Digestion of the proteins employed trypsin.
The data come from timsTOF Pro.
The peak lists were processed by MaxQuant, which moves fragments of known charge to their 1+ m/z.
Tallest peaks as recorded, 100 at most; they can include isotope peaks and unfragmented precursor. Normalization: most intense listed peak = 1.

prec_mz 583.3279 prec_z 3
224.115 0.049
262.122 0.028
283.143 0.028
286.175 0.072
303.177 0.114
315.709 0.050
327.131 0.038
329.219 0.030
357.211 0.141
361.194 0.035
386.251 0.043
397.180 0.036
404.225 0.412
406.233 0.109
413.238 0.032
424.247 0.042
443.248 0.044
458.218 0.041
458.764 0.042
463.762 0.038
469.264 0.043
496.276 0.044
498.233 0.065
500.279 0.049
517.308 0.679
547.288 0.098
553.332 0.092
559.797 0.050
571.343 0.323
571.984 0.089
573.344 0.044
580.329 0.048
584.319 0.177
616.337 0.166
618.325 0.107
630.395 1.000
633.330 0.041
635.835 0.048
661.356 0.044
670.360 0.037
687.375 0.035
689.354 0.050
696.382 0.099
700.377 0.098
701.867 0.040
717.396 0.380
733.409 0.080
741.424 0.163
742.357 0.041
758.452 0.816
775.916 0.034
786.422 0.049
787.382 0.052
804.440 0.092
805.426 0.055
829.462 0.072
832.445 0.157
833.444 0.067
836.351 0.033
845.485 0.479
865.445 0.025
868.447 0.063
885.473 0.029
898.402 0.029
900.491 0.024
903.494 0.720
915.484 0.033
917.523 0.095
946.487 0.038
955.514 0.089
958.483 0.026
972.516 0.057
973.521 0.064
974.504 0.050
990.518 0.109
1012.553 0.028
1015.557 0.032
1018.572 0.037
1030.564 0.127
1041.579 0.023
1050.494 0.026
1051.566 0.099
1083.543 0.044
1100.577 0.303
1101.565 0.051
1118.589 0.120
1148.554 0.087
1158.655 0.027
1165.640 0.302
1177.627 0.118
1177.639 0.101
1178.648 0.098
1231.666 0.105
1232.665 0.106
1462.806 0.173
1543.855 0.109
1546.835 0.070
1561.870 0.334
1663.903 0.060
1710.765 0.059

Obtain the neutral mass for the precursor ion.
Computed: 1746.962 Da. Method: (m/z − 1.00728) × 3.

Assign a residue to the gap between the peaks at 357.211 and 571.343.
Gap: 214.132 | Match: lysine (K) with hydroxyisobutyrylation | Residue mass: 214.132

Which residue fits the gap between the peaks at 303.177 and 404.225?
The separation is 101.048, consistent with threonine (T) at residue mass 101.048.

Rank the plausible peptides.
  SVVAK(+86.04)FNASQLITQR 0.90

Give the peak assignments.
b3 at 286.175 | y2 at 303.177 | a4 at 329.219 | b4 at 357.211 | y3 at 404.225 | b8-H2O++ at 443.248 | y8++ at 458.764 | y4-NH3 at 500.279 | y4 at 517.308 | int AK(+86.04)FN at 547.288 | b5-H2O at 553.332 | b10++ at 559.797 | b5 at 571.343 | b11++ at 616.337 | y5 at 630.395 | y11-H2O++ at 687.375 | y11++ at 696.382 | y6-NH3 at 741.424 | y6 at 758.452 | b7 at 832.445 | b7 isotope at 833.444 | y7 at 845.485 | b8-H2O at 885.473 | b8 at 903.494 | b9-H2O at 972.516 | b9-H2O isotope at 973.521 | b9 at 990.518 | y9-H2O at 1012.553 | y9 at 1030.564 | b10-H2O at 1100.577 | b10-NH3 at 1101.565 | b10 at 1118.589 | y10 at 1177.627 | b11 at 1231.666 | b11 isotope at 1232.665 | y12 at 1462.806 | y13-H2O at 1543.855 | y13 at 1561.870

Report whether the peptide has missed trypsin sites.
None were missed.

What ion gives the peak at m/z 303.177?
You are looking at y2 at m/z 303.177, which corresponds to the last 2 residues (QR), charge 1+.

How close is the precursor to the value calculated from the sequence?
The calculated m/z equals 583.3282; accordingly, the error equals -0.5 ppm.

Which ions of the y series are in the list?
y2, y3, y4, y5, y6, y7, y8, y9, y10, y11, y12 and y13.